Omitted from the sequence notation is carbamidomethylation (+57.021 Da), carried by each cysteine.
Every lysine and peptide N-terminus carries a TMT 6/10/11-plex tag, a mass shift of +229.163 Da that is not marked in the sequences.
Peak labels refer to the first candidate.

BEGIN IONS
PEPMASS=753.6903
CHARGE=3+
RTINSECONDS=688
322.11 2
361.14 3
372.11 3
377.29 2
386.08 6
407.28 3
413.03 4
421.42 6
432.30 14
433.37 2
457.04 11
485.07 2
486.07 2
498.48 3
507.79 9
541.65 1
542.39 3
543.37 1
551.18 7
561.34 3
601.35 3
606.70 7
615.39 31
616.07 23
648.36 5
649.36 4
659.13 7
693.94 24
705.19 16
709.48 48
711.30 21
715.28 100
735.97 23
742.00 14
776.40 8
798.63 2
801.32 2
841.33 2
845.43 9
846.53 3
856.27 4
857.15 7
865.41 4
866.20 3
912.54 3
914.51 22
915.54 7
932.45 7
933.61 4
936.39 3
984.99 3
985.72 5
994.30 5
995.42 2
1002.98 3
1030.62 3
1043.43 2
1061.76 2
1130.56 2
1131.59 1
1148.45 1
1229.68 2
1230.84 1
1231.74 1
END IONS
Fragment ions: 361.14 -> y3 | 432.30 -> y4 | 561.34 -> y5 | 648.36 -> y6 | 776.40 -> y7 | 1030.62 -> y9 | 709.48 -> y13²⁺ | 421.42 -> b5²⁺ | 912.54 -> b6 | 457.04 -> b6²⁺ | 1229.68 -> b9 | 615.39 -> b9²⁺ | 659.13 -> b10²⁺ | 914.51 -> b14²⁺ | 845.43 -> y8-H3PO4 | 932.45 -> y9-H3PO4 | 1148.45 -> y11-H3PO4 | 865.41 -> b14-H3PO4²⁺ | 994.30 -> b17-H3PO4²⁺ | 433.37 -> y4 iso1 | 846.53 -> y8-H3PO4 iso1 | 933.61 -> y9-H3PO4 iso1 | 1230.84 -> b9 iso1
Proposed sequence: RQQQAATSESS(+79.97)QSEASVR
Match confidence: 55%
Lower-ranked matches: RQQQAATSES(+79.97)SQSEASVR (confidence 30%)
The peaks do not settle the modification site.
Source protein: E3 ubiquitin-protein ligase HUWE1 (HUWE1, Q7Z6Z7)
Species: Homo sapiens

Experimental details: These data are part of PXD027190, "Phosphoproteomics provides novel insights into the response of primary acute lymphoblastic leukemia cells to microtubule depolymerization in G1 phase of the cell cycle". Sample origin: Homo sapiens. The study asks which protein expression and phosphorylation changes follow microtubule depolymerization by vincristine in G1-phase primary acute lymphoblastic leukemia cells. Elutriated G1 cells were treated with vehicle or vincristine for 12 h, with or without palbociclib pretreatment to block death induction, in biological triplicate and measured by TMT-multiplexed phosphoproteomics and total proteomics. Experimental condition: strain: ALL-5 primary acute lymphoblastic leukemia cells; material: cells (G1 phase, elutriated); health: acute lymphoblastic leukemia; medium: Iscove's Modified Dulbecco's Medium with supplements; extract: phosphopeptide enriched (TiO2 and Fe-NTA). The sample was digested using trypsin. Spectra from Orbitrap Fusion Lumos. MS2 resolution: low (0.5 m/z tolerance).